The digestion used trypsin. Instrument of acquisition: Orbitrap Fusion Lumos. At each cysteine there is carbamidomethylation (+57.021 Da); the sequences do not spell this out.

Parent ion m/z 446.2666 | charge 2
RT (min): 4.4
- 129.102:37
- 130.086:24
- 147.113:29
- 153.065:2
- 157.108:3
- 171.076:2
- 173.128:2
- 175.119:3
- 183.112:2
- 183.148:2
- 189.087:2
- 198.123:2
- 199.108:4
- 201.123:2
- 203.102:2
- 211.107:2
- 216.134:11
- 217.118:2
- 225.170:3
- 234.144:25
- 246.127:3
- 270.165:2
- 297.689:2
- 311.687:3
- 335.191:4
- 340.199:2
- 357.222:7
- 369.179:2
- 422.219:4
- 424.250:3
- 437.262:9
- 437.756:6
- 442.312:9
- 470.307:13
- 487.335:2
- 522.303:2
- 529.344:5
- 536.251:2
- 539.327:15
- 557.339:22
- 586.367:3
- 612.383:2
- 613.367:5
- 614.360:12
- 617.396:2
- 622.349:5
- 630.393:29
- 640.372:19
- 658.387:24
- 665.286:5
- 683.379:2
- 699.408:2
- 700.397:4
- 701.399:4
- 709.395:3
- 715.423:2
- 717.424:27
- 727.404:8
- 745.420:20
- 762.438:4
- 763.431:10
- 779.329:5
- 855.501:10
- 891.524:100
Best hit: RLSLSTSK (confident, 99%)
Formula: C37H70N12O13
Matched intensity: 80%
Backbone bonds with an ion: 5 of 7
Stretches of unproven order: R1-S3
Assigned peaks:
mz,ion
891.524,precursor
129.102,y1-H2O
147.113,y1
630.393,a6
717.424,a7
234.144,y2
130.086,y1-NH3
658.387,b6
557.339,b5
745.420,b7
640.372,b6-H2O
539.327,b5-H2O
470.307,b4
216.134,y2-H2O
442.312,a4
437.262,precursor-H2O^2
727.404,b7-H2O
357.222,b3
437.756,precursor-NH3^2
529.344,a5
335.191,y3
422.219,y4
201.123,int(LS)
203.102,y4-NH3^2
171.076,int(ST-H2O)
173.128,int(LS-CO)
183.112,int(LS-H2O)
217.118,y2-NH3
189.087,int(ST)
270.165,b5-H2O^2
340.199,b3-NH3